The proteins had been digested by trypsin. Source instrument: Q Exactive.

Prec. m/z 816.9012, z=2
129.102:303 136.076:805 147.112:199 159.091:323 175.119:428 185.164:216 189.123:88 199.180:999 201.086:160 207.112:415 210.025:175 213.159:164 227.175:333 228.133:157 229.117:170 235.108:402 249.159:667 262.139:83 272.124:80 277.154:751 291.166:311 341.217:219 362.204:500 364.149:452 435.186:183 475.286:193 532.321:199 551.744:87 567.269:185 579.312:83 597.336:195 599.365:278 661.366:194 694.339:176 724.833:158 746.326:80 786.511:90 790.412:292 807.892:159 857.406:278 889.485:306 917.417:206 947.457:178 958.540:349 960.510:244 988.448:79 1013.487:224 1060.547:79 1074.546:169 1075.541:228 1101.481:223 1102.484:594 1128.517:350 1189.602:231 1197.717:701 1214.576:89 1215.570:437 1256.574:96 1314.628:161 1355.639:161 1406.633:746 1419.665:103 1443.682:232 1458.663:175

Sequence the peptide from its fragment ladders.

From precursor m/z 816.9012 and charge 2+, the neutral mass comes to 1631.788 Da.

y ions read from the C-terminal end; the starting point is water plus a proton (19.018):
y1 147.112: +128.094 = K
y3 291.166: +144.054 = possibly G + S (order not shown)
y4 362.204: +71.038 = A
y5 475.286: +113.082 = L/I
y6 661.366: +186.080 = W
y7 790.412: +129.046 = E
y8 889.485: +99.073 = V
y9 960.510: +71.025 = A
y10 1074.546: +114.036 = N
y(n) 1406.633: +332.087 = a gap of unknown composition
Whole peptide (MH+) minus the last y ion: 226.16 = perhaps L/I + L/I

Together the steps give {226.16}{332.087}NAVEWLA{144.054}K, with each open stretch written as its mass. L stands for leucine or isoleucine, which have the same mass.

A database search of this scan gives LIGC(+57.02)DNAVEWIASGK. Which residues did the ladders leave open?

LI weighs 226.168, for the gap of 226.16.
GC(+57.02)D weighs 332.079, for the gap of 332.087.
SG weighs 144.053, for the gap of 144.054.
Total: 1631.798 Da calculated, 1631.788 Da from the precursor.

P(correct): 90%
Annotated peaks: 147.11 is y1, 291.17 is y3, 362.20 is y4, 475.29 is y5, 661.37 is y6, 790.41 is y7, 889.49 is y8, 960.51 is y9, 1074.55 is y10, 1189.60 is y11, 1406.63 is y13, 227.18 is b2, 129.10 is y1-18, 199.18 is a2, 807.89 is parent-18^2+, 159.09 is imm(W), 1075.54 is y10 13C